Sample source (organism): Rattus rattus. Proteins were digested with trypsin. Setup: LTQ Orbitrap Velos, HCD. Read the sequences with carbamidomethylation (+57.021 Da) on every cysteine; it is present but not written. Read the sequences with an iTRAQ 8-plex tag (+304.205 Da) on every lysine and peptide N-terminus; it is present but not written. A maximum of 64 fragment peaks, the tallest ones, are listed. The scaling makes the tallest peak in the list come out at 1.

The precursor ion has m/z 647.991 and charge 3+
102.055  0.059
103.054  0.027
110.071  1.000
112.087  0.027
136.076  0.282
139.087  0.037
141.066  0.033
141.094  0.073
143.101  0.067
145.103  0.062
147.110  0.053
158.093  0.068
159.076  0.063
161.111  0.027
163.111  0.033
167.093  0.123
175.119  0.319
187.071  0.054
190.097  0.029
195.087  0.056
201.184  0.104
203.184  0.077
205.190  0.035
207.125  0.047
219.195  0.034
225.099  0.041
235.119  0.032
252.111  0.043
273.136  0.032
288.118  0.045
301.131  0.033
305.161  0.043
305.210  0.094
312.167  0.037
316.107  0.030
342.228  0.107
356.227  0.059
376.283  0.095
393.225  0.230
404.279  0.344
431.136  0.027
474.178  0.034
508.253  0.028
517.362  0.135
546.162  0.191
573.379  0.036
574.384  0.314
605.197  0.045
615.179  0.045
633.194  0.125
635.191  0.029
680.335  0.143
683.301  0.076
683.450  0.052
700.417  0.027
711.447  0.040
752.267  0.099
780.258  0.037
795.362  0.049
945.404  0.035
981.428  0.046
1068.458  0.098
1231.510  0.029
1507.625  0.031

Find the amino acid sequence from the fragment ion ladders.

Precursor neutral mass is 1940.951 Da (m/z 647.991, charge state 3+).

y ladder from the C-terminus, baseline water + proton = 19.018:
y1 175.119: +156.101 = R
y3 393.225: +218.106 = maybe A + F; order not shown
y4 508.253: +115.028 = D
y6 680.335: +172.082 = maybe A + T; order not shown
y7 795.362: +115.027 = D
y 981.428: +186.066 = maybe W, or A + D, or E + G; order not shown
y 1068.458: +87.030 = S
y 1231.510: +163.052 = Y
What is left from the last y ion to MH+: 710.45 = a gap, left open

b series (read from the N-terminus; start 1.007, a proton):
b1 404.279: +403.272 = V with the terminal +304.21
b2 517.362: +113.083 = L/I
b3 574.384: +57.022 = G
b4 711.447: +137.063 = H

These singly charged ions give only part of the sequence: VLGHYS[186.066]D[172.082]D[218.106]R. Leu and Ile weigh the same, so both are written L.

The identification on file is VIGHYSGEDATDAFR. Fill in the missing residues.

The gap of 186.066 is GE, calculated 186.064.
The gap of 172.082 is AT, calculated 172.085.
The gap of 218.106 is AF, calculated 218.106.
Peptide mass: 1940.954 Da (calculated).

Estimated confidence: confident
Fragment annotation: 102.055 immonium E; 110.071 immonium H; 112.087 immonium R-17; 136.076 immonium Y; 158.093 y1-17; 159.076 int. GE-28; 167.093 int. GH-28; 175.119 y1; 187.071 int. GE; 195.087 int. GH; 273.136 int. HY-28; 288.118 int. DAT; 301.131 int. HY; 305.210 cleaved tag; 356.227 b4^2+; 376.283 a1; 393.225 y3; 404.279 b1; 508.253 y4; 517.362 b2; 574.384 b3; 680.335 y6; 683.450 a4; 711.447 b4; 795.362 y7; 981.428 y9; 1068.458 y10; 1231.510 y11